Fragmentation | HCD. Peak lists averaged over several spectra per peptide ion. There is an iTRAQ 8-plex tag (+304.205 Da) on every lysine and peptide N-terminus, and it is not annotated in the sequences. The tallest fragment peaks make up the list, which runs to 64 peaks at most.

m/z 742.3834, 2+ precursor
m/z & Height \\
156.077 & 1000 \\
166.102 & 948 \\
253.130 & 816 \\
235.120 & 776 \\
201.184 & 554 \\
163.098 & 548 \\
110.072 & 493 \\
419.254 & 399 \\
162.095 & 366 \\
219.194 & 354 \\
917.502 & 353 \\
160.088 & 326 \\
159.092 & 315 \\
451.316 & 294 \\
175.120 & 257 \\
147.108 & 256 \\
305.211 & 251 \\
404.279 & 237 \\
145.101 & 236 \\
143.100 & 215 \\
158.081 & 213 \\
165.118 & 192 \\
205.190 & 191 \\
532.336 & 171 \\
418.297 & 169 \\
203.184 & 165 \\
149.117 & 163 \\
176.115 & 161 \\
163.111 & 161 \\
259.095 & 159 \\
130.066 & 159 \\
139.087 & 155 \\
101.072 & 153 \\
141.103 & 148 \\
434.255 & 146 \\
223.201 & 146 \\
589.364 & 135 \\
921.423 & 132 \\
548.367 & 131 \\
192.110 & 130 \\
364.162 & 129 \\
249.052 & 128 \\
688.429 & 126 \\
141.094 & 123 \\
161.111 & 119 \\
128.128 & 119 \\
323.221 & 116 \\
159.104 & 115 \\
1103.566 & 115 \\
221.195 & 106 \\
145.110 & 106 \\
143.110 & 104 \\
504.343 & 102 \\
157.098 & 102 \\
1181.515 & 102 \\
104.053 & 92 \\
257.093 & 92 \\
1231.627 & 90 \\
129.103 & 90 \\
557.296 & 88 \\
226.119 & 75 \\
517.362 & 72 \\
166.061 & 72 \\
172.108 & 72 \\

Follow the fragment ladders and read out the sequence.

Charge 2+ and m/z 742.3834 put the neutral mass of the precursor at 1482.752 Da.

In the b series, reading runs from the N-terminus and begins at a proton (1.007):
b1 419.254: +418.247 = N with the terminal +304.21
b2 532.336: +113.082 = L/I
b3 589.364: +57.028 = G
b4 688.429: +99.065 = V
b6 917.502: +229.073 = perhaps D + N (order unknown)
b7 1103.566: +186.064 = W
b8 1231.627: +128.061 = Q
Step from the final b ion to the whole peptide (MH+ - H2O): 234.12 = perhaps H + P (order unknown)

Sequence with mass gaps: NLGV[229.073 Da]WQ[234.12 Da]. Any L could be I.

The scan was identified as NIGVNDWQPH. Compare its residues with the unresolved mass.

229.073: ND, 229.070 by calculation
234.12: PH, 234.112 by calculation
The whole peptide comes to 1482.752 Da, against 1482.752 measured.

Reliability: firm, 99%
Matched peaks: 156.077 y1, 253.130 y2, 419.254 b1, 532.336 b2, 589.364 b3, 688.429 b4, 917.502 b6, 1103.566 b7, 1231.627 b8, 235.120 y2-H2O, 364.162 y3-NH3, 504.343 a2, 101.072 imm(Q), 110.072 imm(H), 159.092 imm(W), 305.211 tag ion